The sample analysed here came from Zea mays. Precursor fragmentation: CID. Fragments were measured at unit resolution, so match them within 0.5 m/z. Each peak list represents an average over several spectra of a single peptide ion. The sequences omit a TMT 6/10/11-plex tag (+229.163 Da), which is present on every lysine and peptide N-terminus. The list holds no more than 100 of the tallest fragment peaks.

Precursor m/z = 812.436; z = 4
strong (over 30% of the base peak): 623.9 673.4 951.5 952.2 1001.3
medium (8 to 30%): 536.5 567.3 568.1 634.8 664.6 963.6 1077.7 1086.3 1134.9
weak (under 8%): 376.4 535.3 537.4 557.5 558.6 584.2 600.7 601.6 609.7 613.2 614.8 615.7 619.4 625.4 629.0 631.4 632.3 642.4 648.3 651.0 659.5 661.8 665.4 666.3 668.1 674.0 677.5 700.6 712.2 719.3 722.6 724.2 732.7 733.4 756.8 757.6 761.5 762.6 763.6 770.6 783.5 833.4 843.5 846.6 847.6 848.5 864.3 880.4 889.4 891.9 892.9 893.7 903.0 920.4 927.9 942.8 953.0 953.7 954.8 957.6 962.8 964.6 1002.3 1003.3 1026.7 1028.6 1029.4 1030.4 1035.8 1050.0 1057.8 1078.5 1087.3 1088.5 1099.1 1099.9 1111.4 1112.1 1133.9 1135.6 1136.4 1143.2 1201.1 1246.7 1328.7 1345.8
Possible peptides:
1. YAAIAQDNGLVPIVEPEILLDGDHGIER [confident, 99%]
Molecular formula: C142[13C]4H233N36[15N]O46
Matched intensity: 48%
Backbone bonds with an ion: 8 of 27
Stretches of unproven order: Y1-A3, Q6-N8, P12-I13, V14-R28
Ions assigned: 951.5 y17^2, 673.4 b11^2, 1001.3 y18^2, 623.9 b10^2, 567.3 b9^2, 634.8 y17^3, 1086.3 y20^2, 1134.9 y21-NH3^2, 1057.8 y19^2, 648.3 b4, 719.3 b5, 1345.8 b11, 880.4 y8-H2O, 846.6 y15^2, 1246.7 b10, 535.3 b3